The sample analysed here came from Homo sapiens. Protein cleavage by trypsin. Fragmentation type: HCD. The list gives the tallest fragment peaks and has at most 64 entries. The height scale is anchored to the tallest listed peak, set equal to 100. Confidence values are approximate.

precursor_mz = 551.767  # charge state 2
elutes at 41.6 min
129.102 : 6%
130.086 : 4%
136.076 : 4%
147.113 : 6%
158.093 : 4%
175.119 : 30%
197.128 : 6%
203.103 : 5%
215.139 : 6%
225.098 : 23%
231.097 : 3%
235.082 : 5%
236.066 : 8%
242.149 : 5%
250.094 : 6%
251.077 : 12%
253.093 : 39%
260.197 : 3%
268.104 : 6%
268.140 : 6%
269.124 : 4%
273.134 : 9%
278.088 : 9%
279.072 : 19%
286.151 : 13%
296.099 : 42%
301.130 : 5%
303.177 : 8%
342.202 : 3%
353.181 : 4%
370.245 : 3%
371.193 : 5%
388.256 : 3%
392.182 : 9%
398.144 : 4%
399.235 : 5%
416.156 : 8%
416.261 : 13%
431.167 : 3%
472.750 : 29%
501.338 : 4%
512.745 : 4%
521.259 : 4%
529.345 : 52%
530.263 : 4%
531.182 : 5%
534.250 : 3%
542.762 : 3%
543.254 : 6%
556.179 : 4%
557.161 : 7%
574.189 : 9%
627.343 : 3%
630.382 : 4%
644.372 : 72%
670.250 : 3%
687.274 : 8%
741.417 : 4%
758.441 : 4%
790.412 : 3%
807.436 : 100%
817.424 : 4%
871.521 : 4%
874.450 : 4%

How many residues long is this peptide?
Residue count: 8.

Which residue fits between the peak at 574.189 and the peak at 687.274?
The match is leucine or isoleucine (L/I): gap 113.085, residue mass 113.084.

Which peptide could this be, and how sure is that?
1. (carb)-DHYDLLQR (99%)

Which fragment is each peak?
175.12 y1, 303.18 y2, 416.26 y3, 529.35 y4, 644.37 y5, 807.44 y6, 472.75 y7^2+, 296.10 b2, 574.19 b4, 687.27 b5, 158.09 y1-NH3, 286.15 y2-NH3, 399.24 y3-NH3, 627.34 y5-NH3, 790.41 y6-NH3, 278.09 b2-H2O, 556.18 b4-H2O, 268.10 a2, 431.17 a3, 542.76 prec-H2O^2+, 543.25 prec-NH3^2+, 242.15 internal-LQ, 273.13 internal-HY-CO, 301.13 internal-HY, 342.20 internal-DLL, 392.18 internal-YDL, 416.16 internal-HYD, 136.08 Y immonium

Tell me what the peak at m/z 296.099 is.
The annotation at m/z 296.099 is b2, which stands for the first 2 residues (DH), charge 1+.

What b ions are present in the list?
b2, b4 and b5.

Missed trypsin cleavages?
The peptide contains none.

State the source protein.
Mitogen-activated protein kinase kinase kinase kinase 1 (MAP4K1, Q92918), residues 15 to 22.